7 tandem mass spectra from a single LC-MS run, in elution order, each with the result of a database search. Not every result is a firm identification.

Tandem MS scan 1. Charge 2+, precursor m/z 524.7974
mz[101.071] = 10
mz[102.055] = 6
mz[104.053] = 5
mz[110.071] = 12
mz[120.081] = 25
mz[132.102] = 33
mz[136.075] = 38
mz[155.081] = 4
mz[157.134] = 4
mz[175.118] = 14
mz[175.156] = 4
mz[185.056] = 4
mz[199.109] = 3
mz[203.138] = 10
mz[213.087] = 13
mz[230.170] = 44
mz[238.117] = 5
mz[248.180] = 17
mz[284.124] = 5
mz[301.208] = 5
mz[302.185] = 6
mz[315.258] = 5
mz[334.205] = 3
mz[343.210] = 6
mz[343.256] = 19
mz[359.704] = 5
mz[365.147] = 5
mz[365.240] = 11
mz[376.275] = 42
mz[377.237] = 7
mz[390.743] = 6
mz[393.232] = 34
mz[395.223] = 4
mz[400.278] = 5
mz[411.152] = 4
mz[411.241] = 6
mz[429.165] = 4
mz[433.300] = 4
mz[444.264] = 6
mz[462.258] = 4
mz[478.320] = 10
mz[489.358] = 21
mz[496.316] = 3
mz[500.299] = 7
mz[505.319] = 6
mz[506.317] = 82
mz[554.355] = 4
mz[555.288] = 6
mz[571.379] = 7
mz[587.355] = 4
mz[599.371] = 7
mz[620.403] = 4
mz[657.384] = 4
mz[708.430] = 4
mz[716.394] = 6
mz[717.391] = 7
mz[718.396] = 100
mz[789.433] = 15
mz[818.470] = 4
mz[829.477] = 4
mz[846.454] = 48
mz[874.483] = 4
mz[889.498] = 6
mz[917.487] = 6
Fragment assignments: 132.102 = y1, 136.075 = immonium Y, 203.138 = y2, 213.087 = internal PD, 230.170 = cleaved tag, 284.124 = internal PDA, 365.240 = a1, 393.232 = b1, 478.320 = a2, 506.317 = b2, 718.396 = b4, 789.433 = b5, 846.454 = b6, 889.498 = a7, 917.487 = b7
Peptide: [TMT6plex]-YLPDAGAL
Reliability: 0.99
Mods: a TMT 6/10/11-plex tag on the N-terminus | Order not shown by the fragments: P3-D4

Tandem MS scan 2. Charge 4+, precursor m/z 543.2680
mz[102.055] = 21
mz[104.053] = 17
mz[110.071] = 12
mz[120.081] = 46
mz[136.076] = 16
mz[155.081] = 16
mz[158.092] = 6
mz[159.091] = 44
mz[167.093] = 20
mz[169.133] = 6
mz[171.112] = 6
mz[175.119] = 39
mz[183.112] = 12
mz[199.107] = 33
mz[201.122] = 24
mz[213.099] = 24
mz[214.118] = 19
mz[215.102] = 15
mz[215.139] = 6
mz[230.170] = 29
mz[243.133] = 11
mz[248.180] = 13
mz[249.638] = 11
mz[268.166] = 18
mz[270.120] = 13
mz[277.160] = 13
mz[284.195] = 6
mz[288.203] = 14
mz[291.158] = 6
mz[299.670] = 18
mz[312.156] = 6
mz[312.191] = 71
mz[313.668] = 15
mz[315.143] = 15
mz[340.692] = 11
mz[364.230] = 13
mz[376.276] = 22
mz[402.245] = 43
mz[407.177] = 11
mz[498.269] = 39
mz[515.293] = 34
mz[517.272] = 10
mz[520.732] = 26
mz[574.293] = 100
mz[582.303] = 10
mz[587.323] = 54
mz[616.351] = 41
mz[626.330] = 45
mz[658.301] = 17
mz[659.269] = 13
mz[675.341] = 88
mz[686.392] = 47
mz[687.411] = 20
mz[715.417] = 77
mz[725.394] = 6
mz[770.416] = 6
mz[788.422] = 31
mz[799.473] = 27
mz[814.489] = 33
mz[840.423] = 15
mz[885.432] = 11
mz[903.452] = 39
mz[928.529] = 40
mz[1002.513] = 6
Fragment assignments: 102.055 = immonium E, 104.053 = immonium M, 110.071 = immonium H, 213.099 = y1, 230.170 = cleaved tag, 270.120 = y2, 407.177 = y3, 520.732 = y10^2, 587.323 = b3, 659.269 = y5, 686.392 = b4, 799.473 = b5, 928.529 = b6
Peptide: [TMT6plex]-LEDVLEAMGGGPLHDHGH[Carbamidomethyl]
Reliability: 0.75

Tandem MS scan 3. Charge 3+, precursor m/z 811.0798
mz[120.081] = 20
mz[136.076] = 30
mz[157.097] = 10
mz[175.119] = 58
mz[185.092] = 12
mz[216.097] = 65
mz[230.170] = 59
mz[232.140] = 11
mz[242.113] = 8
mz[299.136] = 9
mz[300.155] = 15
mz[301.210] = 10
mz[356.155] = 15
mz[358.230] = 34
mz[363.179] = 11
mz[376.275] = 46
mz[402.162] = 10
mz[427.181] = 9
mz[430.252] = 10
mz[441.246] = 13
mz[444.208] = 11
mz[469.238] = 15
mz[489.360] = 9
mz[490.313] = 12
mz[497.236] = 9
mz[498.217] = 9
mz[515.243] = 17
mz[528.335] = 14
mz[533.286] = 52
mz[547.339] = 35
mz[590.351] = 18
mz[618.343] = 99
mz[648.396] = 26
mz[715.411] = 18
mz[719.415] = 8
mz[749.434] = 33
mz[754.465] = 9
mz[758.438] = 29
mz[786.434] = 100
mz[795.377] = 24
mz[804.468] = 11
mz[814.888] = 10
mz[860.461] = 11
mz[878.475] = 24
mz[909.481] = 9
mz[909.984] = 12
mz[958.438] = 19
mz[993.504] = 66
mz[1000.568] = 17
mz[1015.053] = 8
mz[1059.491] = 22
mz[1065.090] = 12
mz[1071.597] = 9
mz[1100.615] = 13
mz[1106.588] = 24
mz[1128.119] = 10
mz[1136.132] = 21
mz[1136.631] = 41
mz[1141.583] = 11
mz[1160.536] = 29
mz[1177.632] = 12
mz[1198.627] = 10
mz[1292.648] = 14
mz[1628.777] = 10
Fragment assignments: 120.081 = immonium F, 136.076 = immonium Y, 175.119 = y1, 230.170 = cleaved tag, 232.140 = y2, 358.230 = b2, 363.179 = y3, 533.286 = y5, 590.351 = a4, 618.343 = b4, 758.438 = a6, 786.434 = b6, 795.377 = y7, 958.438 = y8, 1059.491 = y9, 1160.536 = y10
Peptide: [TMT6plex]-GAPYPAP[Oxidation]SGGGLTTYFDGIMGR via the M+1 peak
Reliability: 0.50
Close rivals: [TMT6plex]-GAPYP[Oxidation]APSGGGLTTYFDGIMGR via the M+1 peak - 0.05
The site of the modification is ambiguous.

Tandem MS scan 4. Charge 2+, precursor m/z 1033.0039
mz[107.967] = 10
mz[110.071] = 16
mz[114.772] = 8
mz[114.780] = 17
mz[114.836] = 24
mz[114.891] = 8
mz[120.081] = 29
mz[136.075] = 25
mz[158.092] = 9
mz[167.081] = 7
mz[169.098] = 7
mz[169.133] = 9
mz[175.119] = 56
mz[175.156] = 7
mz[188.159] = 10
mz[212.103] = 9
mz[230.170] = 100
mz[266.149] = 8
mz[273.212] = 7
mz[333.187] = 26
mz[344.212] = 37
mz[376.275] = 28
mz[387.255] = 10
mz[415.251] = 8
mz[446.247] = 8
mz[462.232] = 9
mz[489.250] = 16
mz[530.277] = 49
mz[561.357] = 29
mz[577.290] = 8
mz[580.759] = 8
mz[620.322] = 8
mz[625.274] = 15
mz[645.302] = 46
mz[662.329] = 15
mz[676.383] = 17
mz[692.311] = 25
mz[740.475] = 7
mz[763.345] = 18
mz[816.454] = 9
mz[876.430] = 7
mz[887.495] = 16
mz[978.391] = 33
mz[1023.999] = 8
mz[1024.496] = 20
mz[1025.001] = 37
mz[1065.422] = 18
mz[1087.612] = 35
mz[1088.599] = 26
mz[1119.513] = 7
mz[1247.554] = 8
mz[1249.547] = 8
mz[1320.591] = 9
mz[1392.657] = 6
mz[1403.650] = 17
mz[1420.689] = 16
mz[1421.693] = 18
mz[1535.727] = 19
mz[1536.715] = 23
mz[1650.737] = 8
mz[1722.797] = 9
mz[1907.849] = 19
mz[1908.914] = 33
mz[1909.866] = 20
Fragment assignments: 158.092 = y1-NH3, 175.119 = y1, 230.170 = cleaved tag, 333.187 = y3, 344.212 = b1, 387.255 = a2, 415.251 = b2, 462.232 = y4, 530.277 = b3, 645.302 = b4, 816.454 = y8, 887.495 = y9, 978.391 = b6, 1023.999 = prec-H2O^2, 1024.496 = prec-NH3^2, 1025.001 = prec-NH3^2 iso1, 1065.422 = b7, 1087.612 = y11, 1249.547 = b9, 1320.591 = b10, 1420.689 = y13, 1421.693 = y13 iso1, 1535.727 = y14, 1650.737 = y15
Peptide: [TMT6plex]-NADDW[Dioxidation]DSIAAALVESAR
Reliability: 0.90
Mods: a TMT 6/10/11-plex tag on the N-terminus and dioxidation on W5 | Order not shown by the fragments: W5-D6, A11-V13, S15-A16

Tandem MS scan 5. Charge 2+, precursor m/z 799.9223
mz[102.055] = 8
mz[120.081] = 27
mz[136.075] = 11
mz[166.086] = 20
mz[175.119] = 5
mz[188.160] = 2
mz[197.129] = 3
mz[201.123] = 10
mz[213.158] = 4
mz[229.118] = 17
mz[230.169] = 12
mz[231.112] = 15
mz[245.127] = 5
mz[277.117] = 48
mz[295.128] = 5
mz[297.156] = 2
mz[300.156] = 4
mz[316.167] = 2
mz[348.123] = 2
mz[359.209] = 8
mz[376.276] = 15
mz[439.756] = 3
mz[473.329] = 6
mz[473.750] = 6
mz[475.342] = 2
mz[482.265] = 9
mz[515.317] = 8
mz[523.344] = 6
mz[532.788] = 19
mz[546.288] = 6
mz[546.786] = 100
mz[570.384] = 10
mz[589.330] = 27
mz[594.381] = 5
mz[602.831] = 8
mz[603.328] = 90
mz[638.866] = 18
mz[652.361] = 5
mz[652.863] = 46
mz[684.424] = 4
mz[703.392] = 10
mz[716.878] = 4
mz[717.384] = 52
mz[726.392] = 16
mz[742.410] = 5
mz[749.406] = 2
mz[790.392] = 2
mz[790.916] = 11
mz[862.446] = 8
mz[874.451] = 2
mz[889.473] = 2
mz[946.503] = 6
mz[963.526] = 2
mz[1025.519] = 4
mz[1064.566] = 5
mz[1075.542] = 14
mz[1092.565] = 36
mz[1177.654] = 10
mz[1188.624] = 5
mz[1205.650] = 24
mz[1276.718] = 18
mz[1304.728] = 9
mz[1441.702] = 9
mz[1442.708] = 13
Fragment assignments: 102.055 = immonium E, 120.081 = immonium F, 166.086 = y1, 201.123 = internal VE-CO, 213.158 = internal LV, 229.118 = internal VE, 230.169 = cleaved tag, 245.127 = internal PF, 277.117 = y2-H2O, 295.128 = y2, 300.156 = internal GEL, 359.209 = b1, 473.750 = b6-NH3^2, 482.265 = b6^2, 515.317 = b2, 546.786 = b7^2, 603.328 = b8^2, 652.863 = b9^2, 717.384 = b10^2, 742.410 = b4-NH3, 790.916 = prec-H2O^2, 889.473 = b5-NH3, 946.503 = b6-NH3, 963.526 = b6, 1064.566 = a7, 1075.542 = b7-NH3, 1092.565 = b7, 1177.654 = a8, 1188.624 = b8-NH3, 1205.650 = b8, 1276.718 = a9, 1304.728 = b9
Peptide: [TMT6plex]-ERPFFGELVEF
Reliability: 0.99
Mods: a TMT 6/10/11-plex tag on the N-terminus | Order not shown by the fragments: P3-G6

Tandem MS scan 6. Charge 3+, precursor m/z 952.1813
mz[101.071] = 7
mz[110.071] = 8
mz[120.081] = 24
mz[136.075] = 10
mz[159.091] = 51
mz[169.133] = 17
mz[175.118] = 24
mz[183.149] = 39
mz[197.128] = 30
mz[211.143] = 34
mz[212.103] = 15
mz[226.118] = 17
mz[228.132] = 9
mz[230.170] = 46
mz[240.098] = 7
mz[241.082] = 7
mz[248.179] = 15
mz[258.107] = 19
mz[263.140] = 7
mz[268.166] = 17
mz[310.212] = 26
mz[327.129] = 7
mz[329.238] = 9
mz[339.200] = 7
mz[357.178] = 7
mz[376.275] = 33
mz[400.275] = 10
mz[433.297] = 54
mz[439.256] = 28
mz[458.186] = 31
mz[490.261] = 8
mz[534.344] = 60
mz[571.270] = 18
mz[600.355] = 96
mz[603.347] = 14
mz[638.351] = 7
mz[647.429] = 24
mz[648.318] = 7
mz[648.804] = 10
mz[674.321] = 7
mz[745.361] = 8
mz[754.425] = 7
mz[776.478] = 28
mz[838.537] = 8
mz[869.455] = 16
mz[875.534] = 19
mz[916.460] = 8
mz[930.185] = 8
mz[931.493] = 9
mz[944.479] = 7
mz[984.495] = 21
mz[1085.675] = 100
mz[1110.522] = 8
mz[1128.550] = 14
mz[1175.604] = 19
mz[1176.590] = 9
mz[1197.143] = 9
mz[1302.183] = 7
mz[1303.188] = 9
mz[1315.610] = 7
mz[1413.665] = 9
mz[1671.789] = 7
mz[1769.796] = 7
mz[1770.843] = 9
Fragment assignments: 101.071 = immonium Q, 159.091 = immonium W, 169.133 = internal VP-CO, 183.149 = internal PL-CO, 197.128 = internal VP, 211.143 = internal PL, 228.132 = internal VQ, 230.170 = cleaved tag, 240.098 = internal QE-H2O, 258.107 = internal QE, 310.212 = internal VPL, 357.178 = internal VQE, 376.275 = y1, 433.297 = y2, 439.256 = internal EVPL, 534.344 = y3, 600.355 = b4, 647.429 = y4, 754.425 = b6, 869.455 = b7, 875.534 = y6, 1085.675 = y8, 1110.522 = b10-NH3
Peptide: [TMT6plex]-AGLEPGN[Deamidated]NGSWVQEVPLVEITGK[TMT6plex] via the M+1 peak
Reliability: 0.85
Close rivals: [TMT6plex]-AGLEPGNN[Deamidated]GSWVQEVPLVEITGK[TMT6plex] via the M+1 peak - 0.05
Mods: a TMT 6/10/11-plex tag on the N-terminus, deamidation on N7 and a TMT 6/10/11-plex tag on K23 | Order not shown by the fragments: A1-E4, P5-G6, N8-V15, P16-L17, V18-E19

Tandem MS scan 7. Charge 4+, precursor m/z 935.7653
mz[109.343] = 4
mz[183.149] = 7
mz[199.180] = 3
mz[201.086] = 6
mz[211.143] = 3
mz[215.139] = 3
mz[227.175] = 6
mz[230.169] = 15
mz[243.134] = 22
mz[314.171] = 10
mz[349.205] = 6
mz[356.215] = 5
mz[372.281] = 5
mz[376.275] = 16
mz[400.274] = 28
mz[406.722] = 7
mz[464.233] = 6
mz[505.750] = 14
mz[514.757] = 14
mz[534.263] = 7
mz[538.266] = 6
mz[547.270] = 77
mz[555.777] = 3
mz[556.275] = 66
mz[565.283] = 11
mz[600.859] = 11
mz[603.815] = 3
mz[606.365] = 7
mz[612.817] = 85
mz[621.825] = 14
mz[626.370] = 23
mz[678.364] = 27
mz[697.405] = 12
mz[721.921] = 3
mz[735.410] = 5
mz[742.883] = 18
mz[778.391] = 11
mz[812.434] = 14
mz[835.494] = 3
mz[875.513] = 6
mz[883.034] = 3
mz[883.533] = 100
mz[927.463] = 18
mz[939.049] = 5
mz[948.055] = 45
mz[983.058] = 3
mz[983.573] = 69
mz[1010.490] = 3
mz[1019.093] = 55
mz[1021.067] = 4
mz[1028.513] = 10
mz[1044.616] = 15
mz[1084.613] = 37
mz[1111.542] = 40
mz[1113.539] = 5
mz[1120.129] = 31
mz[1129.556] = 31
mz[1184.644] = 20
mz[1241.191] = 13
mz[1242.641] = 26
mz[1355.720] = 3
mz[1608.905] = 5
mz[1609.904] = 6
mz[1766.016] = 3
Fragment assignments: 183.149 = internal LP-CO, 199.180 = internal IL-CO, 201.086 = internal EA, 211.143 = internal LP, 215.139 = internal TI, 227.175 = internal IL, 230.169 = cleaved tag, 243.134 = internal LE, 314.171 = internal LEA, 356.215 = internal ILE, 372.281 = a2, 376.275 = y1, 400.274 = b2, 600.859 = y8^2, 606.365 = y3, 626.370 = b4, 697.405 = b5, 721.921 = y10^2, 735.410 = y4, 812.434 = b6, 883.533 = y13^2, 927.463 = b7, 939.049 = y14-H2O^2, 948.055 = y14^2, 983.573 = y15^2, 1010.490 = b8-H2O, 1019.093 = y16^2, 1028.513 = b8, 1044.616 = y7, 1111.542 = b9-H2O, 1129.556 = b9, 1242.641 = b10, 1355.720 = b11
Peptide: [TMT6plex]-GLPEADDTTILEAM[Oxidation]AAEPILIERPLVETEK[TMT6plex] via the M+1 peak
Reliability: 0.90
Mods: a TMT 6/10/11-plex tag on the N-terminus, oxidation on M14 and a TMT 6/10/11-plex tag on K30 | Order not shown by the fragments: G1-L2, P3-E4, E12-M14, P18-L20, I21-E22, P24-V26, T28-E29

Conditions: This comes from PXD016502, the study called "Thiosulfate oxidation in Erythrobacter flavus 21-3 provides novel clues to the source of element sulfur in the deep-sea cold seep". The sample analysed here came from Qipengyuania flava. The proteins underwent trypsin digestion. The peptide ions were fragmented by HCD; the mass spectrometer was Q Exactive Plus.